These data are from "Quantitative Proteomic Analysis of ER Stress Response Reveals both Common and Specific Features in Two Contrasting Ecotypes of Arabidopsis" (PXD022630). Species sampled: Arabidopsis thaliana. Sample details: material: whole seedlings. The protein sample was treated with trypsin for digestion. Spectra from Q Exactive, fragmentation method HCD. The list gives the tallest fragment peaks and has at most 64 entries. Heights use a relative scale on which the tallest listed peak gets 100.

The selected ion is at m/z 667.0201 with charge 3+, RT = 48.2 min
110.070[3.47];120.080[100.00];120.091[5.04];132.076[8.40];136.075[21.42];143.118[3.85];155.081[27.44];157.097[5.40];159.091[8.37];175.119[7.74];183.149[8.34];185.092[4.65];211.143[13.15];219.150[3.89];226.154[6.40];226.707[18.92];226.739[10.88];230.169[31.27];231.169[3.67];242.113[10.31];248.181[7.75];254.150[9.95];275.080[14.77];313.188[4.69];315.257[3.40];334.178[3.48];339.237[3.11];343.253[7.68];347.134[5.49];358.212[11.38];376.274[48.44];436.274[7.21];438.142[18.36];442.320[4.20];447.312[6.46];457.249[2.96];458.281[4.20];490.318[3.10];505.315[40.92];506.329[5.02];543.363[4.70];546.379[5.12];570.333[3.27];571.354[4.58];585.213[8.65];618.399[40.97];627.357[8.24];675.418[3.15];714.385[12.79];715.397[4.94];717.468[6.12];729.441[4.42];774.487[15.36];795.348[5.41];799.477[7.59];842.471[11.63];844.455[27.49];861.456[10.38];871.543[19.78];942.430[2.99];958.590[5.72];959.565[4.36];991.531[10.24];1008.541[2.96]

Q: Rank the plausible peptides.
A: NC[+57.0215]YFPLFVSPGVLEK[+229.1629]
P(correct): 99%

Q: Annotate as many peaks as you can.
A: F immonium = 120.080, Y immonium = 136.075, int. PG = 155.081, int. GV = 157.097, int. PL-CO = 183.149, int. SP = 185.092, int. PL = 211.143, tag ion = 230.169, tag ion isotope = 231.169, int. SPG = 242.113, int. PGV = 254.150, b2 = 275.080, int. FVS = 334.178, int. FPL = 358.212, y1 = 376.274, y6²⁺ = 436.274, b3 = 438.142, y2 = 505.315, b4 = 585.213, y3 = 618.399, y4 = 717.468, y5 = 774.487, b6 = 795.348, y6 = 871.543

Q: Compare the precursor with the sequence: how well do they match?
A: Since the calculated m/z is 667.0235, the error works out to -5.1 ppm.

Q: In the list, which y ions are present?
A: y1, y2, y3, y4, y5 and y6.

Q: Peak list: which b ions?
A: b2, b3, b4 and b6.

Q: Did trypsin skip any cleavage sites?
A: Zero.